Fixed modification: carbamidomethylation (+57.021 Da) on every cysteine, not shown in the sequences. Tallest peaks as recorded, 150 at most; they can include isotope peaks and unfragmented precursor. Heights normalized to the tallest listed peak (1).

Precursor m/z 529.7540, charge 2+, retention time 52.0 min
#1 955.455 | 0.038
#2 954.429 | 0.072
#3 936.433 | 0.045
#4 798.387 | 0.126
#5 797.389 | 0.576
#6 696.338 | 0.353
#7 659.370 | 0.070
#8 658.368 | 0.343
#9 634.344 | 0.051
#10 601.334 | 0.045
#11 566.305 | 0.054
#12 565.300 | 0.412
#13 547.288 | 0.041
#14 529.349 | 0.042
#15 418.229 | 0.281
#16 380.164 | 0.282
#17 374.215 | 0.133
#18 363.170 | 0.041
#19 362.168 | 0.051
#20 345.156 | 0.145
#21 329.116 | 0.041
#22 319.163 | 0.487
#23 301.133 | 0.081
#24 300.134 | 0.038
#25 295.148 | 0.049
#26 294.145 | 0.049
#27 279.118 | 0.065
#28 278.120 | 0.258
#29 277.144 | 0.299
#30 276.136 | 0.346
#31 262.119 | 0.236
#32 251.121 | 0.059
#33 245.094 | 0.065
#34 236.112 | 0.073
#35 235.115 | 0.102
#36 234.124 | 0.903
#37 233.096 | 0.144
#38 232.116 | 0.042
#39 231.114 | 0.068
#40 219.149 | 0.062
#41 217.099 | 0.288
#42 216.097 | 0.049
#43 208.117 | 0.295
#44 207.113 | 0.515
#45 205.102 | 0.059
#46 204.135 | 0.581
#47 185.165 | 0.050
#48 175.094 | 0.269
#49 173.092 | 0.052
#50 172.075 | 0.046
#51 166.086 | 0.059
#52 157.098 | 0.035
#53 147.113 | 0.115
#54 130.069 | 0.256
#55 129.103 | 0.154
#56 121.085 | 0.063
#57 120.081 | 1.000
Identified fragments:
- F immonium, 120.081
- F immonium M+1, 121.085
- y1-H2O, 129.103
- y1, 147.113
- y2, 204.135
- int(TM-CO), 205.102
- int(TM), 233.096
- a2, 234.124
- b2-NH3, 245.094
- int(MF-CO), 251.121
- b2, 262.119
- int(MF), 279.118
- y3, 319.163
- b3-H2O, 345.156
- int(FTM), 380.164
- y4, 418.229
- y5, 565.300
- y5 M+1, 566.305
- y6, 696.338
- y7, 797.389
- y7 M+1, 798.387
Possible peptides: {"NFTMFVN(+0.98)GK": "confident"}
Modifications: deamidation on N7
Theoretical neutral mass: 1057.4903 Da
Intensity explained: 58%
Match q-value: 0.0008
Precursor neutral mass: 1057.493 Da
Order not fixed by the main ion series: N1-F2

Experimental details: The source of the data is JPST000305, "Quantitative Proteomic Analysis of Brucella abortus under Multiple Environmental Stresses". The sample originates from Brucella abortus. Conditions of this sample: strain: 104-M; material: cells. Proteolysis was carried out with trypsin. Instrument: Q Exactive.